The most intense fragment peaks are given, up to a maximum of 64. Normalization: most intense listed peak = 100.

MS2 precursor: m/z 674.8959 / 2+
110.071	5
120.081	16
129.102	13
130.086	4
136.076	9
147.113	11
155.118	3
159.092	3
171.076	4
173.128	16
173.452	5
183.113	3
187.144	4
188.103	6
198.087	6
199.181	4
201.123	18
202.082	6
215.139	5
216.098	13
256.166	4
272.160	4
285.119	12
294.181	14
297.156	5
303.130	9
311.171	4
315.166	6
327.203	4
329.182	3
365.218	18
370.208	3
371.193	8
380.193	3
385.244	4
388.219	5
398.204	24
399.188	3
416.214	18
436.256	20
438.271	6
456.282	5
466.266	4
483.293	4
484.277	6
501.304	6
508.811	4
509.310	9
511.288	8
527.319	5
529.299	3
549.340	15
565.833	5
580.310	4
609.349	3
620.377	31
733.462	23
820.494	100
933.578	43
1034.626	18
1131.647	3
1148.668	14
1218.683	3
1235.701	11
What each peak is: 147.113 is y1 | 294.181 is y2 | 365.218 is y3 | 436.256 is y4 | 549.340 is y5 | 620.377 is y6 | 733.462 is y7 | 820.494 is y8 | 933.578 is y9 | 1034.626 is y10 | 1148.668 is y11 | 1235.701 is y12 | 201.123 is b2 | 315.166 is b3 | 416.214 is b4 | 529.299 is b5 | 129.102 is y1-H2O | 130.086 is y1-NH3 | 508.811 is y10-H2O++ | 1131.647 is y11-NH3 | 565.833 is y11-H2O++ | 1218.683 is y12-NH3 | 609.349 is y12-H2O++ | 183.113 is b2-H2O | 297.156 is b3-H2O | 398.204 is b4-H2O | 399.188 is b4-NH3 | 511.288 is b5-H2O | 173.128 is a2 | 388.219 is a4 | 501.304 is a5 | 187.144 is int TL-CO | 188.103 is int NT-CO | 198.087 is int NT-H2O | 202.082 is int SN | 215.139 is int TL | 216.098 is int NT | 256.166 is int ALA | 272.160 is int SIA | 285.119 is int SNT-H2O | 303.130 is int SNT | 311.171 is int NTL-H2O | 327.203 is int ALAA | 329.182 is int NTL | 385.244 is int LSIA | 120.081 is imm F
Peptide call: LSNTLSIALAAFK
Confidence in the match: firm, 99%
Competing matches: none in contention
Modified residues: none
Chemical formula: C62H105N15O18
Calculated mass: 1347.7762 Da
Protein match: Methyl-accepting chemotaxis protein (SMUL_2588, A0AA86ANV7)
Organism: Sulfurospirillum multivorans
Measured neutral mass: 1347.777 Da
Order not shown by the fragments: none

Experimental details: The study's record names Sulfurospirillum multivorans and Sulfurospirillum cavolei NBRC 109482. Sample details: material: cells; extract: crude extract, short SDS gel cleanup. Proteolysis: trypsin. MS instrument: Orbitrap Fusion | fragmentation: HCD.